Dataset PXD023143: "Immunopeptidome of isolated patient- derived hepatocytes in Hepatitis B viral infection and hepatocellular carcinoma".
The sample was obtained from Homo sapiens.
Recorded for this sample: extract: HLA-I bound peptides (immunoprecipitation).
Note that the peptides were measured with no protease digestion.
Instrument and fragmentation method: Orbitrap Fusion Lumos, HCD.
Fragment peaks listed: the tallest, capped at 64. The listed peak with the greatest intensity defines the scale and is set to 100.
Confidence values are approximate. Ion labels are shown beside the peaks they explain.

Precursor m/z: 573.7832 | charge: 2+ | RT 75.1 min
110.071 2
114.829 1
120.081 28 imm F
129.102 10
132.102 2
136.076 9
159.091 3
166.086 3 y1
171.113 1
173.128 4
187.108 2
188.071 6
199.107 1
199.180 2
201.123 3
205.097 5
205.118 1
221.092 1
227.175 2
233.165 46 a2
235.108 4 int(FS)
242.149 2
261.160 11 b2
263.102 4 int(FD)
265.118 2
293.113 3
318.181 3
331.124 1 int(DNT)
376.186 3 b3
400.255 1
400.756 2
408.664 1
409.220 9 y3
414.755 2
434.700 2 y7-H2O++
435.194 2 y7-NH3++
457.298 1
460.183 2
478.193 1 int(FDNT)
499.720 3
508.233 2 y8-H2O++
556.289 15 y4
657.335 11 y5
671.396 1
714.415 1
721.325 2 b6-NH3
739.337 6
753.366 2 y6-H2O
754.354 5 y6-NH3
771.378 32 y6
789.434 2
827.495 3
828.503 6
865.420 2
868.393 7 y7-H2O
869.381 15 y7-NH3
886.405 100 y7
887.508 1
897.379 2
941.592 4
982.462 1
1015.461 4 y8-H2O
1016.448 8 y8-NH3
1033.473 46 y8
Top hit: IFDNTFSRF
Confidence: 99%
Elemental formula: C54H75N13O15
Bonds covered: 7 of 8
Source protein: FYVE and coiled-coil domain-containing protein 1 (FYCO1, Q9BQS8)
Location: 1447-1455
Taxon: Homo sapiens
Neutral mass: 1145.552 Da
Order taken from the database: S7-R8